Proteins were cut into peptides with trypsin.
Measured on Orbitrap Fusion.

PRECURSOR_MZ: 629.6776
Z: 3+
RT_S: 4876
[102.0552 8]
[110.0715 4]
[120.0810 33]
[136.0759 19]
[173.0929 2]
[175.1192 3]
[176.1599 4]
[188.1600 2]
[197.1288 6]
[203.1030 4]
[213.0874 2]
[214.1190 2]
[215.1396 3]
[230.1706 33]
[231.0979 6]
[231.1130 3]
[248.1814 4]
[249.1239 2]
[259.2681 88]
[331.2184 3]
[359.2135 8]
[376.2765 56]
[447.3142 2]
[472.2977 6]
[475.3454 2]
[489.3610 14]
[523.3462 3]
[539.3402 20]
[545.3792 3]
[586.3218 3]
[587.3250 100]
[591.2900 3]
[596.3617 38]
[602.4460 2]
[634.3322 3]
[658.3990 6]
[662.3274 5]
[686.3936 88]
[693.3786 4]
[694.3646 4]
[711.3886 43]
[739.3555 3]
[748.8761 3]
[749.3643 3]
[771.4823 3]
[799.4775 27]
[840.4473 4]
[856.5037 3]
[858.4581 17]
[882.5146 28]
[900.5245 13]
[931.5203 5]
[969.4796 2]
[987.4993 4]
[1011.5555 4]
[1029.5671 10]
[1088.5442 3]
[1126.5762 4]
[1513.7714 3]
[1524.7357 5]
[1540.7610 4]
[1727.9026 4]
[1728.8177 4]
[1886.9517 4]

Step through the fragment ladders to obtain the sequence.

Neutral precursor mass: 1886.011 Da, from m/z 629.6776 at charge 3+.

y series (read from the C-terminus; start 19.018, water plus a proton):
y1 376.2765: +357.2587 = K(+229.16)
y2 539.3402: +163.0637 = Y
y3 596.3617: +57.0215 = G
y4 711.3886: +115.0269 = D
y5 858.4581: +147.0695 = F
y6 987.4993: +129.0412 = E
y7 1088.5442: +101.0449 = T
From: last y ion; to: whole peptide (MH+); difference: 798.47 = a gap (residues unknown)

b series, N-terminal end first, starting from the mass of a proton (1.007):
b1 359.2135: +358.2062 = E with the terminal +229.16
b2 472.2977: +113.0842 = L/I
b3 587.3250: +115.0273 = D
b4 686.3936: +99.0686 = V
b5 799.4775: +113.0839 = L/I
b6 900.5245: +101.0470 = T
b7 1029.5671: +129.0426 = E

Record: peptide [+229.1629]-ELDVITEFDGYK[+229.1629], matched; mass 1886.008 Da, calculated. Note that the steps do not separate L from I.

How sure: confident, 99%
Annotated peaks: Imm-E (102.0552), Imm-F (120.0810), Imm-Y (136.0759), internal IT-H2O (197.1288), internal TE-CO (203.1030), internal TE-H2O (213.0874), internal IT (215.1396), tag ion (230.1706), internal TE (231.0979), a1+ (331.2184), b1+ (359.2135), y1+ (376.2765), b2+ (472.2977), y2+ (539.3402), b3+ (587.3250), y3+ (596.3617), a4+ (658.3990), b4+ (686.3936), y4-H2O+ (693.3786), y4-NH3+ (694.3646), y4+ (711.3886), a5+ (771.4823), b5+ (799.4775), y5-H2O+ (840.4473), y5+ (858.4581), b6-H2O+ (882.5146), b6+ (900.5245), y6+ (987.4993), b7-H2O+ (1011.5555), b7+ (1029.5671), y7+ (1088.5442)